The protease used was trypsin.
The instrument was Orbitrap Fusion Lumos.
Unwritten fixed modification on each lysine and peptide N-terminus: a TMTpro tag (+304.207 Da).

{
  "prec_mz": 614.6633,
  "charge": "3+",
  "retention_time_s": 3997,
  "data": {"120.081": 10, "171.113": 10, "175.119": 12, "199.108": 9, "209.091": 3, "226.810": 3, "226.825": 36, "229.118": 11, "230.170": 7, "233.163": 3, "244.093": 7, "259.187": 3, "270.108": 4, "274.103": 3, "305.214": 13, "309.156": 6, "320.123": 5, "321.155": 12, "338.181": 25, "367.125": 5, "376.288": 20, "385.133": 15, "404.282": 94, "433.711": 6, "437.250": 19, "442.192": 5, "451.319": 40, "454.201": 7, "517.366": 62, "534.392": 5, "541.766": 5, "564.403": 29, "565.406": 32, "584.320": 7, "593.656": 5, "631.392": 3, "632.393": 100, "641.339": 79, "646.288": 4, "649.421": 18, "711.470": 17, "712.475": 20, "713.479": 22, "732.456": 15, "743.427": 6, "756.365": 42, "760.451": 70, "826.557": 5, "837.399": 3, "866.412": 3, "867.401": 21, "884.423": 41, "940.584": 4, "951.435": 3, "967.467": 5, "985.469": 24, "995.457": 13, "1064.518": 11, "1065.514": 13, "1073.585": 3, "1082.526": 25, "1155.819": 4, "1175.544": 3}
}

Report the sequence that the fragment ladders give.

The precursor m/z of 614.6633 at charge 3+ translates to a neutral mass of 1840.968 Da.

Reading from the C-terminal end, the y series starts at water plus a proton (19.018):
y1 175.119: +156.101 = R
y2 338.181: +163.062 = Y
y3 437.250: +99.069 = V
y4 584.320: +147.070 = F
y5 641.339: +57.019 = G
y6 756.365: +115.026 = D
y7 884.423: +128.058 = Q
y8 985.469: +101.046 = T
y9 1082.526: +97.057 = P
Whole peptide (MH+) minus the last y ion: 759.45 = a gap (residues unknown)

Series: b; read from: N-terminus; start: a proton (1.007):
b1 404.282: +403.275 = V with the terminal +304.21
b2 517.366: +113.084 = L/I
b3 632.393: +115.027 = D
b4 760.451: +128.058 = Q

Matched peptide: VLDQPTQDGFVYR. Calculated mass: 1840.964 Da. Caveat: nothing in these steps tells L from I.

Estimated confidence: almost certain, 99%
Fragment ions: 120.081 -> F immonium; 171.113 -> internal PT-CO; 175.119 -> y1; 199.108 -> internal PT; 229.118 -> internal LD; 244.093 -> internal DQ; 305.214 -> whole tag; 320.123 -> internal DGF; 321.155 -> y2-NH3; 338.181 -> y2; 376.288 -> a1; 404.282 -> b1; 433.711 -> y7-H2O++; 437.250 -> y3; 442.192 -> internal DQPT; 517.366 -> b2; 541.766 -> y9++; 584.320 -> y4; 632.393 -> b3; 641.339 -> y5; 732.456 -> a4; 743.427 -> b4-NH3; 756.365 -> y6; 760.451 -> b4; 866.412 -> y7-H2O; 867.401 -> y7-NH3; 884.423 -> y7; 967.467 -> y8-H2O; 985.469 -> y8; 1064.518 -> y9-H2O; 1065.514 -> y9-H2O isotope; 1082.526 -> y9